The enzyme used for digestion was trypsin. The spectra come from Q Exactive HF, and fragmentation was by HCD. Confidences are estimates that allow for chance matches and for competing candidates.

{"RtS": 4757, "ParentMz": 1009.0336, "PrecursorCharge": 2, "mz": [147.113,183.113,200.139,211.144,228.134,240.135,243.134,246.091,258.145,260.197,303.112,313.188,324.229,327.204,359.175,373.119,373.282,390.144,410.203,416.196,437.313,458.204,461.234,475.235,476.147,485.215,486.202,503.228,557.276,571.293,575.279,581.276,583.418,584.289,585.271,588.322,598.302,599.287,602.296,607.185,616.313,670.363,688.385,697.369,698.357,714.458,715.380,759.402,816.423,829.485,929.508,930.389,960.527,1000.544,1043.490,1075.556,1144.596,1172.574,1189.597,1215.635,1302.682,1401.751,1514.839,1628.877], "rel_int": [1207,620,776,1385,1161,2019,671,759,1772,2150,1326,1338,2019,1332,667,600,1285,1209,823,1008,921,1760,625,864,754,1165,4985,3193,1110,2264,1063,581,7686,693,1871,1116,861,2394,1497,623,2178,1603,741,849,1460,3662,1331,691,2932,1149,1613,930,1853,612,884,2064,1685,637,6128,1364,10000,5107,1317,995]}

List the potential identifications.
LSGMNLVINDMDMPLIIK
Confidence: confident
Close rivals: none found

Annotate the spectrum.
y1	147.113
b2-18	183.113
NL-28 internal	200.139
PL internal	211.144
NL internal	228.134
b3-18	240.135
MN internal	246.091
b3	258.145
y2	260.197
GMN internal	303.112
PLI internal	324.229
NLV internal	327.204
MNL internal	359.175
y3	373.282
SGMN internal	390.144
GMNL internal	416.196
PLII internal	437.313
a5	475.235
NDMD internal	476.147
b5-18	485.215
b5-17	486.202
b5	503.228
y5	583.418
a6	588.322
b6-18	598.302
b6-17	599.287
b6	616.313
b7-18	697.369
b7-17	698.357
y6	714.458
b7	715.380
y7	829.485
y8	960.527
y9	1075.556
y10-17	1172.574
y10	1189.597
y11	1302.682
y12	1401.751
y13	1514.839
y14	1628.877